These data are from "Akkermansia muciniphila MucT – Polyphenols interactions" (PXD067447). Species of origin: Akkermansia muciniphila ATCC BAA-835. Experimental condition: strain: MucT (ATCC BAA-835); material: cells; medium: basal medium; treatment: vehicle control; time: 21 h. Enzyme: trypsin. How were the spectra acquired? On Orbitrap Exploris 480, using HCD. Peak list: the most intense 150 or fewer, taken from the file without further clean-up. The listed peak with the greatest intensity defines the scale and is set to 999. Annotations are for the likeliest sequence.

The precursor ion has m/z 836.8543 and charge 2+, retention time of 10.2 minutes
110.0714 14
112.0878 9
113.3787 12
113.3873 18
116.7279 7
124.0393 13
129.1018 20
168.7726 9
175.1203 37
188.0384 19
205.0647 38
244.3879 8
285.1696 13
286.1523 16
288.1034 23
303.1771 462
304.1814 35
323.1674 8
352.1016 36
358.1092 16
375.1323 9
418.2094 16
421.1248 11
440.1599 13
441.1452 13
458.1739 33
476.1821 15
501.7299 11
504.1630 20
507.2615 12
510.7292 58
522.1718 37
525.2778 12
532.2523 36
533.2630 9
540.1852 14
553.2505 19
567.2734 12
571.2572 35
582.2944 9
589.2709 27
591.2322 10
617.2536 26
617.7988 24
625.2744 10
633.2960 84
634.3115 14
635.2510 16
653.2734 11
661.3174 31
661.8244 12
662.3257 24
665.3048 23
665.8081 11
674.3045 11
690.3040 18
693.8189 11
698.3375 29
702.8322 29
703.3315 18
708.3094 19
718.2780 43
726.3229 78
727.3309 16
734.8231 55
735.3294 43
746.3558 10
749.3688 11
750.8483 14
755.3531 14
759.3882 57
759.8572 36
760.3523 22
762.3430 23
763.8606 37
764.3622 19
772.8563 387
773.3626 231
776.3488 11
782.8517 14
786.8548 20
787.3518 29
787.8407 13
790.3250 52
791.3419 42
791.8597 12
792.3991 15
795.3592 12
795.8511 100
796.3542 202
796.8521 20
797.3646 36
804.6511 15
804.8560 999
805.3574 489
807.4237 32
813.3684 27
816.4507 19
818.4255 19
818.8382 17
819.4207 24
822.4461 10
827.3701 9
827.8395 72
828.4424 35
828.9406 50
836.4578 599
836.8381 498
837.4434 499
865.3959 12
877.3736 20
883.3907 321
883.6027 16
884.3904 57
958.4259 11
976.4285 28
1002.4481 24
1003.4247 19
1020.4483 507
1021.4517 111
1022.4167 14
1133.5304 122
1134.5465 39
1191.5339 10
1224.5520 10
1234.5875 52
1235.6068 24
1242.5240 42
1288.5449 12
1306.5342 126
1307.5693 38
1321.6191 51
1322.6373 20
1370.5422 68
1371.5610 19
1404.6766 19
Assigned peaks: 110.0714: imm. H, 112.0878: imm. R-NH3, 175.1203: y_1, 205.0647: b_2, 285.1696: y_2-H2O, 286.1523: y_2-NH3, 288.1034: b_3-CH4SO, 303.1771: y_2, 304.1814: y_2 13C, 352.1016: b_3, 375.1323: b_4-CH4SO, 418.2094: y_3, 421.1248: b_4-H2O, 476.1821: b_5-CH4SO, 501.7299: y_8-H2O^2, 510.7292: y_8^2, 522.1718: b_5-H2O, 532.2523: y_4, 540.1852: b_5, 567.2734: y_9^2, 589.2709: b_6-CH4SO, 617.7988: y_10^2, 625.2744: a_6, 633.2960: y_5, 635.2510: b_6-H2O, 653.2734: b_6, 661.3174: y_11^2, 661.8244: y_11^2 13C, 702.8322: y_12-CH4SO^2, 703.3315: y_12-CH4SO^2 13C, 726.3229: y_12-NH3^2, 734.8231: y_12^2, 735.3294: y_12^2 13C, 790.3250: b_7, 796.3542: y_6, 797.3646: y_6 13C, 804.8560: precursor-CH4SO^2, 805.3574: precursor-CH4SO^2 13C, 827.8395: precursor-H2O^2, 865.3959: y_7-H2O, 877.3736: b_8, 883.3907: y_7, 884.3904: y_7 13C, 976.4285: b_9-CH4SO, 1002.4481: y_8-H2O, 1003.4247: y_8-NH3, 1020.4483: y_8, 1021.4517: y_8 13C, 1022.4167: b_9-H2O, 1133.5304: y_9, 1234.5875: y_10, 1321.6191: y_11, 1370.5422: b_12
Interpretation: GM(+15.99)M(+15.99)STIHSYTNDQR (99%)
Modifications: oxidation on M2 and oxidation on M3 | Bonds covered: 12 of 13 | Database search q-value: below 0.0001 | Taxon: Akkermansia muciniphila | Observed mass: 1671.694 Da | Residues whose order the peaks leave open: G1-M2